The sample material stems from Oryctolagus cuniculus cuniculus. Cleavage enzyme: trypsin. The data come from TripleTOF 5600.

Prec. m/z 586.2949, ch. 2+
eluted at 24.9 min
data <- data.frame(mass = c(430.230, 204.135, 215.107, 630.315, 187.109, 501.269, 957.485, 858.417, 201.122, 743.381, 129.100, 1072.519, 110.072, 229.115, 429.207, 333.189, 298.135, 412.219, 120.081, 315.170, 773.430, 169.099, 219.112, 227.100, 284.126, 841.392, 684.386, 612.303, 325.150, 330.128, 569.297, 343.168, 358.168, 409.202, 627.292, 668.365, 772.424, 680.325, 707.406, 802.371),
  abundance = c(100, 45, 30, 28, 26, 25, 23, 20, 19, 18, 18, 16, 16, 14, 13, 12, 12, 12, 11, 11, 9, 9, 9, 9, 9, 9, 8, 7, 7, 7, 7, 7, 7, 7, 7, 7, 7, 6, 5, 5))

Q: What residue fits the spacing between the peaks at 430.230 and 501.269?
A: The step is 71.039; alanine (A) has residue mass 71.037 and matches it.

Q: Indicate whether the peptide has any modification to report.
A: No, there is none to report.

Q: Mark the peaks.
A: 169.099 is internal-AP | 187.109 is a2 | 204.135 is y2 | 215.107 is b2 | 284.126 is internal-PEG | 315.170 is y3-H2O | 330.128 is internal-DVD | 412.219 is y4-H2O | 430.230 is y4 | 501.269 is y5 | 612.303 is y6-H2O | 630.315 is y6 | 743.381 is y7 | 841.392 is y8-NH3 | 858.417 is y8 | 957.485 is y9 | 1072.519 is y10

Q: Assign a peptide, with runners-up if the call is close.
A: VDVDIEAPEGK
Estimated probability: 99%